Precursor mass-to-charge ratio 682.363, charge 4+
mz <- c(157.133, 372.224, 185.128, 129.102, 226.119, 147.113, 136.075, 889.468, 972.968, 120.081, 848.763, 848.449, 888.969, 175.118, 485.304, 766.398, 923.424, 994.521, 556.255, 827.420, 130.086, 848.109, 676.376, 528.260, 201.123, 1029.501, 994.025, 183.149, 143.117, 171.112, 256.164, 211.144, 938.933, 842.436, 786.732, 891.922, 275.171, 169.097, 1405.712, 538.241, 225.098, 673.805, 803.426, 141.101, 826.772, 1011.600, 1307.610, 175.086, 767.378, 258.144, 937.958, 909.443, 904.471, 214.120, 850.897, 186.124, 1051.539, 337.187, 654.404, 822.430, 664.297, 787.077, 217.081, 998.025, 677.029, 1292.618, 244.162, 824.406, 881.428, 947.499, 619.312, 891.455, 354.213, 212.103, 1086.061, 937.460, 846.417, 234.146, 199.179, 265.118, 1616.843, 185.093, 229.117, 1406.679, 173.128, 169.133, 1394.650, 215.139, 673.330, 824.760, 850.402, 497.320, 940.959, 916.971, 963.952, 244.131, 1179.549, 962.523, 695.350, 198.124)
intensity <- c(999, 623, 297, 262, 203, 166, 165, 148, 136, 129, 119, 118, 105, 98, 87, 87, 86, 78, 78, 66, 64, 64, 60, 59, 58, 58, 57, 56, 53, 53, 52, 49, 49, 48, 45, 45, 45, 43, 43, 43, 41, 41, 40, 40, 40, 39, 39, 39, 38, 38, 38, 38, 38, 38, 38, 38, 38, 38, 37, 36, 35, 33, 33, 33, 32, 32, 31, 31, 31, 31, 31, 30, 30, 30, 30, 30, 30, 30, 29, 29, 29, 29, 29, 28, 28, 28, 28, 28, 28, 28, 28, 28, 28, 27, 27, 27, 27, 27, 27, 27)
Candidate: AIAIM(ox)SHPIPNTNDSHSVQVIIPQK
How sure: very likely
Other candidates: none close
Modified residues: oxidation on M5 | Bond coverage: 9 of 24 | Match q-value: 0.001 | Source protein: Guanosine nucleotide diphosphate dissociation inhibitor 2 (GDI2, O24653) | Location: 301-325 | Species: Arabidopsis thaliana | Measured neutral mass: 2725.423 Da
Peak identities: 157.133 = a2, 372.224 = y3, 185.128 = b2, 129.102 = y1-H2O, 147.113 = y1, 889.468 = y16(2+) iso1, 848.449 = y23(3+) iso1, 888.969 = y16(2+), 485.304 = y4, 994.521 = y18(2+) iso1, 130.086 = y1-NH3, 848.109 = y23(3+), 676.376 = b7-CH4SO, 994.025 = y18(2+), 256.164 = b3, 786.732 = y21(3+), 275.171 = y2, 258.144 = y2-NH3, 354.213 = y3-H2O

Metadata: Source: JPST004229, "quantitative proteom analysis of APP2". Sample from Arabidopsis thaliana. Protease used: trypsin. MS2 spectra: HCD, acquired on Orbitrap Exploris 480.